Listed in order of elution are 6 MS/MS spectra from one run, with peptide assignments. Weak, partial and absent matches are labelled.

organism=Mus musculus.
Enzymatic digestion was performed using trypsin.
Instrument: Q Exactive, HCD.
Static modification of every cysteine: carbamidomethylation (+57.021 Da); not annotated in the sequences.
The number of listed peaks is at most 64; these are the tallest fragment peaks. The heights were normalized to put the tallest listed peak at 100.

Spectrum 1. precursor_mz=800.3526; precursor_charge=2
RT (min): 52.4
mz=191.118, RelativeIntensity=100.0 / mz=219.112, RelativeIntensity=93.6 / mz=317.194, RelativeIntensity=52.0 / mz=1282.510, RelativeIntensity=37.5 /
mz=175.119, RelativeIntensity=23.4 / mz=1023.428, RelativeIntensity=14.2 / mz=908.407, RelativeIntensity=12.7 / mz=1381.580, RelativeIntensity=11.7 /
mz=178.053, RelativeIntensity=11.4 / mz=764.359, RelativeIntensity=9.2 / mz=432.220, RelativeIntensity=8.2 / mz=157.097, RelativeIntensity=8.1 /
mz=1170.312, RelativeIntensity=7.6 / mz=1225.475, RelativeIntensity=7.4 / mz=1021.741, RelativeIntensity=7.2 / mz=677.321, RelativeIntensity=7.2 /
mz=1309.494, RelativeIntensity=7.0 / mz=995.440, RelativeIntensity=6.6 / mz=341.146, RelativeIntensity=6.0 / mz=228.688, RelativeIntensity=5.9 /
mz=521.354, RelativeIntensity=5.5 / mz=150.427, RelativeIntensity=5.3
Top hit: AFVGSDS[Formyl]GSSSTGDAAR - 75%; else AFVGS[Formyl]DSGSSSTGDAAR - 15%
Too few site-determining ions to place the modification firmly.
Fragment annotation for the first candidate:
157.097	int(VG)
175.119	y1
191.118	a2
219.112	b2
317.194	y3
432.220	y4
677.321	y7
764.359	y8
908.407	y10
1023.428	y11
1282.510	y14
1381.580	y15

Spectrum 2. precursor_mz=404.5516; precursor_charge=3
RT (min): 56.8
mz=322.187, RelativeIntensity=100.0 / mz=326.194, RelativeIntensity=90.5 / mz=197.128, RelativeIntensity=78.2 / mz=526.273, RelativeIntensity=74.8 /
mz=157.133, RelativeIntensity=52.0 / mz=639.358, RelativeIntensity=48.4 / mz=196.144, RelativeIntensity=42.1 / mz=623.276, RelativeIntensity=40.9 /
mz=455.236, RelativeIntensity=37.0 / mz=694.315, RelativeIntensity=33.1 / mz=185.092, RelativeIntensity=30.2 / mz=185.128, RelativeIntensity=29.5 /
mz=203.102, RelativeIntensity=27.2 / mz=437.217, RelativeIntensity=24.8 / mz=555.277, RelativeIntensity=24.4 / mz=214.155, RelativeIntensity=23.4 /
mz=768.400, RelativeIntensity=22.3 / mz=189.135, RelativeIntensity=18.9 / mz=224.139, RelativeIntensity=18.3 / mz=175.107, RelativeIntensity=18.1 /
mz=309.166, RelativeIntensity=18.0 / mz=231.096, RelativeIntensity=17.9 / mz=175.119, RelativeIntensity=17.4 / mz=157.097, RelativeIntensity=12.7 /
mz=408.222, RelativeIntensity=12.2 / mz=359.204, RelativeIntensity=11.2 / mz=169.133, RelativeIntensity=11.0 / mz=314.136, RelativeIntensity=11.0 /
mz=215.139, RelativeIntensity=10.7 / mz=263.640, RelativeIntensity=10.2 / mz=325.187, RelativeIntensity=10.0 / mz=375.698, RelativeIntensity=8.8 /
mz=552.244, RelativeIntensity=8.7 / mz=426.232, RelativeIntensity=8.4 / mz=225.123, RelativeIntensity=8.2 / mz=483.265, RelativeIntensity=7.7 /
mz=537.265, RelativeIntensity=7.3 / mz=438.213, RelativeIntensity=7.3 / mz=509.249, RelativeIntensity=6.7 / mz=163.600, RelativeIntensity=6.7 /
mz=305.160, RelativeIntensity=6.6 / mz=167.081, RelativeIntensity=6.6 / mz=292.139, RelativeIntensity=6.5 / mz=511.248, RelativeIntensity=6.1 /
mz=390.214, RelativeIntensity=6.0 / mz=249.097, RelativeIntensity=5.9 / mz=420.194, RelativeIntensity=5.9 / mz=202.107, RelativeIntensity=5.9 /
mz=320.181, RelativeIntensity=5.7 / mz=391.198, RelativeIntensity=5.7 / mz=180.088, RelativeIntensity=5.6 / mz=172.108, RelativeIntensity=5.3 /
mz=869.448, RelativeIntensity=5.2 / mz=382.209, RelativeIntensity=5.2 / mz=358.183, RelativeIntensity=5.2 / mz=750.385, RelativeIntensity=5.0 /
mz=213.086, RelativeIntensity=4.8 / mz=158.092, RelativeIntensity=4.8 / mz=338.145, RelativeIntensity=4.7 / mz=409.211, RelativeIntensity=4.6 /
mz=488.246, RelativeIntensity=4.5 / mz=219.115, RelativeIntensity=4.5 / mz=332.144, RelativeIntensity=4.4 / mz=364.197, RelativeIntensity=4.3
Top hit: QITTELAEHR[Methyl] - 90%
Fragment annotation:
163.600	y2 2+
172.108	y1-NH3
189.135	y1
214.155	a2
219.115	y3-H2O 2+
224.139	b2-H2O
225.123	b2-NH3
263.640	y4 2+
309.166	y2-NH3
314.136	int(TTE-H2O)
320.181	y5 2+
325.187	b3-H2O
326.194	y2
332.144	int(TTE)
338.145	int(AEH)
375.698	y6-H2O 2+
426.232	b4-H2O
438.213	y3-NH3
455.236	y3
509.249	y4-NH3
526.273	y4
555.277	b5-H2O
639.358	y5
750.385	y6-H2O
768.400	y6
869.448	y7

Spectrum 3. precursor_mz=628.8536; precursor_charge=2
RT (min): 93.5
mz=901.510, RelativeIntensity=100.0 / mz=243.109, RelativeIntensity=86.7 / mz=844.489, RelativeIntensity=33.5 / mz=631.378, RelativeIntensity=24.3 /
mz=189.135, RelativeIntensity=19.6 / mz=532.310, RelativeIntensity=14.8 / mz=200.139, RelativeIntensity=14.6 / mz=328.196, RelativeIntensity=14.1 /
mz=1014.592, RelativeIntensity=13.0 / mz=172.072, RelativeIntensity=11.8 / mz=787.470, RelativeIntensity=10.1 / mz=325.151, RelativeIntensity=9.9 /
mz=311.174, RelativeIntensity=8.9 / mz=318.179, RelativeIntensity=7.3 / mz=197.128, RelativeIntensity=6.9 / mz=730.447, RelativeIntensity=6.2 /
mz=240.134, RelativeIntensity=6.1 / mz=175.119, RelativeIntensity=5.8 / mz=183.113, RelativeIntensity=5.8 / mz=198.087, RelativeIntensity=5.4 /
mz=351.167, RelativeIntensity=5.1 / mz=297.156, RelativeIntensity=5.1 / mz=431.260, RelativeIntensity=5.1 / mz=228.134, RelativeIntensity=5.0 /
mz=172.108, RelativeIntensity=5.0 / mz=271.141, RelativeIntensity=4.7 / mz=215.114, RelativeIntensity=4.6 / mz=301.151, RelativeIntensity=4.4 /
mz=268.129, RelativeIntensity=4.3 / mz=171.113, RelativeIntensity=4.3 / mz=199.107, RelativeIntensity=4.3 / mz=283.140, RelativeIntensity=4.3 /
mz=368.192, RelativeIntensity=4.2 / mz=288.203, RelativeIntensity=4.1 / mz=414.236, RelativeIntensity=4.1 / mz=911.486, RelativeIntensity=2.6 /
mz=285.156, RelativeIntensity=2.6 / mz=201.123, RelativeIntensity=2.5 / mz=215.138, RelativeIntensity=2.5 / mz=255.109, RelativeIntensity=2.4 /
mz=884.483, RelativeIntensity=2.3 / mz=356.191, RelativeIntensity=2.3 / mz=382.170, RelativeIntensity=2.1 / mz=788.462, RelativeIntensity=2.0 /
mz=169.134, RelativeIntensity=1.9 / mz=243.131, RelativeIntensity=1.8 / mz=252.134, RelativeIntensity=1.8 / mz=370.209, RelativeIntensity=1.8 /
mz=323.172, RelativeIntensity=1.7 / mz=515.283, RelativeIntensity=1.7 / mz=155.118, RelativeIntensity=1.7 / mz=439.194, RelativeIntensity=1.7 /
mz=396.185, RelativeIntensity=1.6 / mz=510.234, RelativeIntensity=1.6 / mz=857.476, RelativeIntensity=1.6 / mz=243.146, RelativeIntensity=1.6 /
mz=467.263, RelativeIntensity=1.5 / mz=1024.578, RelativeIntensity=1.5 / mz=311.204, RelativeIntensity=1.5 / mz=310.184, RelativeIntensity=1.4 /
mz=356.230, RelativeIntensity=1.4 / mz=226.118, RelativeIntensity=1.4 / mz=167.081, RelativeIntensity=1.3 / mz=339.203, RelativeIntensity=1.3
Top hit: AGNLGGGVVTIER[Methyl] - 70%; else AGNLGGGVVTIE[Methyl]R - 20%
Too few site-determining ions to place the modification firmly.
Fragment annotation for the first candidate:
171.113	int(LG)
172.072	int(GN)
172.108	y1-NH3
183.113	int(VT-H2O)
189.135	y1
197.128	int(TI-H2O)
200.139	int(NL-CO)
201.123	int(VT)
215.114	a3
215.138	int(TI)
228.134	int(NL)
243.109	b3
271.141	int(GGGV)
285.156	int(GNL)
301.151	y2-NH3
318.179	y2
328.196	a4
356.191	b4
396.185	b5-NH3
414.236	y3-NH3
431.260	y3
510.234	b7-NH3
515.283	y4-NH3
532.310	y4
631.378	y5
730.447	y6
787.470	y7
844.489	y8
884.483	y9-NH3
901.510	y9
1014.592	y10

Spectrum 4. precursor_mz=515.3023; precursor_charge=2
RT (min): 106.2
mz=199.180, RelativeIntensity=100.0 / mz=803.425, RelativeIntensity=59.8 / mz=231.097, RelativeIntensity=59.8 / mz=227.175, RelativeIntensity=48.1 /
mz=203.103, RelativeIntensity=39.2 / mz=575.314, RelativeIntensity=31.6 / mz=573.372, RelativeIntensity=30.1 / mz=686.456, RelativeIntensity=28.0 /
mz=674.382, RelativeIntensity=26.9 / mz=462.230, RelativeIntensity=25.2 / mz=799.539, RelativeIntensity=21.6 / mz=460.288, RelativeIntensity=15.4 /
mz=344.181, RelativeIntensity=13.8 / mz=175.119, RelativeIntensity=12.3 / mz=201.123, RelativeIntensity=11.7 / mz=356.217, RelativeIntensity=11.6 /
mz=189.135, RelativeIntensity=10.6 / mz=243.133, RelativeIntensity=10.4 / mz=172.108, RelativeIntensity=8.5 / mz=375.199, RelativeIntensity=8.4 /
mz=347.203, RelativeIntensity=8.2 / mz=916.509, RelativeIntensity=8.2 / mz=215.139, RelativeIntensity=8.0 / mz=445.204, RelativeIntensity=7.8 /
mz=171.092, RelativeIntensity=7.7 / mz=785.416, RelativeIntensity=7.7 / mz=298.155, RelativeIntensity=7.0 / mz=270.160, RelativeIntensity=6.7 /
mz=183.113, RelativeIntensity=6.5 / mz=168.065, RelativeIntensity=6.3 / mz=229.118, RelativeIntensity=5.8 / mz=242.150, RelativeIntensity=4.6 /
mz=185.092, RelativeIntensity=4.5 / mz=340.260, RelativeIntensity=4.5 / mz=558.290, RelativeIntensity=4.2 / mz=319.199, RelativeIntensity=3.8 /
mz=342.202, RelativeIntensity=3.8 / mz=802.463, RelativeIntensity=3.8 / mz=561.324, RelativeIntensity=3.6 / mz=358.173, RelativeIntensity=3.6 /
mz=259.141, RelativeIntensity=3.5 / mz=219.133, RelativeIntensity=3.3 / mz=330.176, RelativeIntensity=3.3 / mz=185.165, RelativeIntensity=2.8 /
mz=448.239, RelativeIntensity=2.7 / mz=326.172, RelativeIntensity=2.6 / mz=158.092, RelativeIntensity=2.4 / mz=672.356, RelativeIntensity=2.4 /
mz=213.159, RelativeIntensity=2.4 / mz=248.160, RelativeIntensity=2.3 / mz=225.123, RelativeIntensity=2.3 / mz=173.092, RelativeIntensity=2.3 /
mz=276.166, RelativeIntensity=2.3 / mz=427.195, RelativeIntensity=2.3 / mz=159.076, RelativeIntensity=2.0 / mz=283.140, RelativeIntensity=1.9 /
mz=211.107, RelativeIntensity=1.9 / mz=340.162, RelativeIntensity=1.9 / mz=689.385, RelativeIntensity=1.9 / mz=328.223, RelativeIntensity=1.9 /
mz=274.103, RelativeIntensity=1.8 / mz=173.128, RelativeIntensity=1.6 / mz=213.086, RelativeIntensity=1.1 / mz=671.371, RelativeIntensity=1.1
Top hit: LLEVLSGE[Methyl]R - 70%; else LLEVLSGER[Methyl] - 20%
Too few site-determining ions to place the modification firmly.
Fragment annotation for the first candidate:
158.092	y1-NH3
173.128	int(LS-CO)
175.119	y1
183.113	int(LS-H2O)
185.165	int(VL-CO)
199.180	a2
201.123	int(LS)
211.107	int(EV-H2O)
213.159	int(VL)
215.139	int(LE-CO)
225.123	int(LE-H2O)
227.175	b2
229.118	int(EV)
243.133	int(LE)
328.223	a3
342.202	int(LEV)
356.217	b3
358.173	y3-NH3
375.199	y3
445.204	y4-NH3
462.230	y4
558.290	y5-NH3
575.314	y5
674.382	y6
785.416	y7-H2O
803.425	y7
916.509	y8

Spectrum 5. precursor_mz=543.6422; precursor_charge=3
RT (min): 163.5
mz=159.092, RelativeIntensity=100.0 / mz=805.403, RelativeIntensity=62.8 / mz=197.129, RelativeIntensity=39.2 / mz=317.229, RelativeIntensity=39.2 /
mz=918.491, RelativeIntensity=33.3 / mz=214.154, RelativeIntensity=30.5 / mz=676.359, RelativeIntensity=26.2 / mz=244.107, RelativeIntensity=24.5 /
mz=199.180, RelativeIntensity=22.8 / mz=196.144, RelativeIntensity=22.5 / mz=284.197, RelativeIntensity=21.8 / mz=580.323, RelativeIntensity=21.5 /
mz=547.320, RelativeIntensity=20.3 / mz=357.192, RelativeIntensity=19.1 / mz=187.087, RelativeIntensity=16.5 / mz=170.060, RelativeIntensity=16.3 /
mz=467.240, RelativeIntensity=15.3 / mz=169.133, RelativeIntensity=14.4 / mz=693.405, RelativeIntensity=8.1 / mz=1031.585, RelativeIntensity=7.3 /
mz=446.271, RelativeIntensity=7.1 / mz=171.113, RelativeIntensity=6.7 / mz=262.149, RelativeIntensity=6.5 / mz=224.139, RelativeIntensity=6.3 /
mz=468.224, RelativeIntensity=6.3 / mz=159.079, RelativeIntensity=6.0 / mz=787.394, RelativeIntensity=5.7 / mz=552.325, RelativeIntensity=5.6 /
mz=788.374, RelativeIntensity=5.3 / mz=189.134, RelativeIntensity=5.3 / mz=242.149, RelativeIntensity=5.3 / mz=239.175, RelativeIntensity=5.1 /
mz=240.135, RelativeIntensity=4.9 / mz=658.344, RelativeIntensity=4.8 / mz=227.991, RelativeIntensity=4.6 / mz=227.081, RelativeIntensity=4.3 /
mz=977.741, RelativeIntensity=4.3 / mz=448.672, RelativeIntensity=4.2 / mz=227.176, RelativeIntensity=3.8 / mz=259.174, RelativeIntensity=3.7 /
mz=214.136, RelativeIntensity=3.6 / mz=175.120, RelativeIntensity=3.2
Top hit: QLWGLLIEETEKR[Methyl] - 80%; else QLWGLLIEETEK[Methyl]R - 10%
Too few site-determining ions to place the modification firmly.
Fragment annotation for the first candidate:
159.092	immonium W
171.113	int(GL)
189.134	y1
199.180	int(LL-CO)
214.154	a2
224.139	b2-H2O
227.176	int(LL)
242.149	b2
244.107	int(WG)
284.197	int(GLL)
317.229	y2
357.192	int(LWG)
446.271	y3
467.240	b4-H2O
468.224	b4-NH3
547.320	y4
580.323	b5-H2O
658.344	y5-H2O
676.359	y5
693.405	b6-H2O
787.394	y6-H2O
788.374	y6-NH3
805.403	y6
918.491	y7

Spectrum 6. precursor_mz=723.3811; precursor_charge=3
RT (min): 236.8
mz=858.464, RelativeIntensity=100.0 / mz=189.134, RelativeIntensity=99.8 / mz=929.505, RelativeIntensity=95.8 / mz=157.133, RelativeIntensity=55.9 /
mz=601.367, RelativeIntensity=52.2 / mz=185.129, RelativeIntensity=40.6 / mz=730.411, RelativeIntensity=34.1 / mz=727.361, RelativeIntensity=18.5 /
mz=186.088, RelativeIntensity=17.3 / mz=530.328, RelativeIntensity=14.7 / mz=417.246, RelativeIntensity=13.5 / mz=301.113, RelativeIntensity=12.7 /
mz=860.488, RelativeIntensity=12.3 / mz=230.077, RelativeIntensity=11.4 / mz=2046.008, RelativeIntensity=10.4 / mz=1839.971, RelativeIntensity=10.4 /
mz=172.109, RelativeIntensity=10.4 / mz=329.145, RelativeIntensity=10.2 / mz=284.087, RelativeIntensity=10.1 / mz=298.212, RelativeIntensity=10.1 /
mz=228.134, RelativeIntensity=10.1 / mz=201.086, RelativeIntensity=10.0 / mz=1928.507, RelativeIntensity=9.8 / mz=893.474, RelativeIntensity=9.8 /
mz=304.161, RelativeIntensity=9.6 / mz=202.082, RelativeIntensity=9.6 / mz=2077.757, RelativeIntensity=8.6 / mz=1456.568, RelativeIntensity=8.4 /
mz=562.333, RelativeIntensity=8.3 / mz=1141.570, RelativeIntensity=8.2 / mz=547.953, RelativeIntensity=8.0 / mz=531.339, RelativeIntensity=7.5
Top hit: ALINADELANDVAGAEALLDR[Methyl] - 85%
Fragment annotation:
157.133	a2
172.109	y1-NH3
185.129	b2
186.088	int(NA)
189.134	y1
201.086	int(AE)
202.082	int(ND-CO)
228.134	int(IN)
230.077	int(ND)
298.212	b3
301.113	int(NAD)
304.161	y2
329.145	int(NDV)
417.246	y3
530.328	y4
601.367	y5
727.361	b7
730.411	y6
858.464	y8
893.474	b9-H2O
929.505	y9